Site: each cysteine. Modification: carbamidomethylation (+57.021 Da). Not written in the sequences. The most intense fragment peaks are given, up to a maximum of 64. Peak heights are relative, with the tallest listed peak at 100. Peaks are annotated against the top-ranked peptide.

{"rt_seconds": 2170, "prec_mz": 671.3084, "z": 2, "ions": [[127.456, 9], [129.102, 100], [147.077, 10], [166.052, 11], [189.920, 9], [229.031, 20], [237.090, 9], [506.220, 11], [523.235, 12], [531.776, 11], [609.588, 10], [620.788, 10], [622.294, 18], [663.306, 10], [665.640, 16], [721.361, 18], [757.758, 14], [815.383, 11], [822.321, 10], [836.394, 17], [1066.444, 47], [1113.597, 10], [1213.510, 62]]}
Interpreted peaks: 523.235 [y4], 622.294 [y5 +V], 721.361 [y6 +V], 836.394 [y7 +D], 1066.444 [y9 +DD], 1213.510 [y10 +F], 506.220 [b4]
Peptide: KFDDDVVSRCT 99%
Chemical formula: C55H88N16O21S
Error: -0.6 ppm
Matched intensity: 41%
Precursor neutral mass: 1340.602 Da
Stretches of unproven order: S8-T11

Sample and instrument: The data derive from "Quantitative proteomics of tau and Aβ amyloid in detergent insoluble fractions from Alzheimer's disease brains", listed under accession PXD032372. The biological source of the sample is Homo sapiens. Conditions of this sample: material: frontal cortex; clinical group: Alzheimer's disease. Cleaved with Lys-N. Instrument: Orbitrap Eclipse (fragmentation by HCD).